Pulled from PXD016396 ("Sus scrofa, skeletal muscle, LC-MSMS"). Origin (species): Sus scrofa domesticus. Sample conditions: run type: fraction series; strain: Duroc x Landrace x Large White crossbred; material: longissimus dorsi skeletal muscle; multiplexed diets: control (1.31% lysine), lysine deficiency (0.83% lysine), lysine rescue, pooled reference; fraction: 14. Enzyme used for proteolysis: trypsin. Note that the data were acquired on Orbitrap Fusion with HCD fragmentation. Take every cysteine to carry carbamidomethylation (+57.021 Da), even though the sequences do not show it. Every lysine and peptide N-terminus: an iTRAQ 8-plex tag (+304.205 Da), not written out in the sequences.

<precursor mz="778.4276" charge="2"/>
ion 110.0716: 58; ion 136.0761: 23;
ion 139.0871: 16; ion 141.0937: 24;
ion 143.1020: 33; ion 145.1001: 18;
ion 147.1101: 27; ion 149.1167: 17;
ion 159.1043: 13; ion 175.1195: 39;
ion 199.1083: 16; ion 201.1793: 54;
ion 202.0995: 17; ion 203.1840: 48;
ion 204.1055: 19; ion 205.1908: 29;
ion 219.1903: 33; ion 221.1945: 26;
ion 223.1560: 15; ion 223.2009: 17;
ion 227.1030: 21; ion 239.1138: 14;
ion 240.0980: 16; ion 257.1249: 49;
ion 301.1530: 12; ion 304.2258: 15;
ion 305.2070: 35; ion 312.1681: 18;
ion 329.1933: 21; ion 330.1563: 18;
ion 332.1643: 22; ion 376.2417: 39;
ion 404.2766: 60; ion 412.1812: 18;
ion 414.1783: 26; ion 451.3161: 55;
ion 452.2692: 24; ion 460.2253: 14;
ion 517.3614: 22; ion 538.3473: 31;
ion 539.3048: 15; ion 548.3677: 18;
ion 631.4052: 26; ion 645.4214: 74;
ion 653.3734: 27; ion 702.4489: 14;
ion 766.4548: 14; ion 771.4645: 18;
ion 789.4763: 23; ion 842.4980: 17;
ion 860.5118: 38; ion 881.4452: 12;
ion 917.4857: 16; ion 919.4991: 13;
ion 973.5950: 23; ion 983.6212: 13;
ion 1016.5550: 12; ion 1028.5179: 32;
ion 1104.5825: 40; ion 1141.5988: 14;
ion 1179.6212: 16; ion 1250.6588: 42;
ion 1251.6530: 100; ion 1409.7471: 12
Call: FGGAASGPTALFR (80%); or AYVSTLMGVPGR isolated at M+1 (5%); or something else (15%)
The evidence is split between these peptides.
Precursor neutral mass: 1554.841 Da
Interpreted peaks (first sequence): y1 at 175.1195 | y9 at 919.4991 | y12 at 1104.5825